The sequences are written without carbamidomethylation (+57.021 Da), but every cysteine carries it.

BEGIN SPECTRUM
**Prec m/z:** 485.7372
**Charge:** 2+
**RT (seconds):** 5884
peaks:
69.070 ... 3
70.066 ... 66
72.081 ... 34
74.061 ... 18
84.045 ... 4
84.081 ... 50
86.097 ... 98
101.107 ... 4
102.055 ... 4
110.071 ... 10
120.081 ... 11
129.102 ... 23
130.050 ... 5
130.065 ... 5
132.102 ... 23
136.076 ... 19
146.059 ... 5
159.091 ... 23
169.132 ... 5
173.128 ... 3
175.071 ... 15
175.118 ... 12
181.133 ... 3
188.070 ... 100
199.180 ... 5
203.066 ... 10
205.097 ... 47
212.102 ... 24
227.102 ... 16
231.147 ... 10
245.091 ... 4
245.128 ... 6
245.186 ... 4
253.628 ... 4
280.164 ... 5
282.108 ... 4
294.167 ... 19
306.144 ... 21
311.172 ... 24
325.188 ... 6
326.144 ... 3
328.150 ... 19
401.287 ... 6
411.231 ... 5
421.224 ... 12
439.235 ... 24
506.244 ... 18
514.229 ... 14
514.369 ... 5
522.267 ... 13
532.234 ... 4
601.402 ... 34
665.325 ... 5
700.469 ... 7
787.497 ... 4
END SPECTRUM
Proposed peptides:
  KYFPETW - 75%
  none of these - 25%
Fragment matches:
205.097	y1+
306.144	y2+
532.234	y4+
439.235	b3+
665.325	b5+
514.229	y4-H2O+
421.224	b3-H2O+
101.107	a1+
411.231	a3+
328.150	internal PET
70.066	P immonium
74.061	T immonium
84.045	E-H2O immonium
84.081	K-NH3 immonium
102.055	E immonium
120.081	F immonium
136.076	Y immonium
159.091	W immonium

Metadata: The digesting enzyme was trypsin. Instrument | Q Exactive Plus.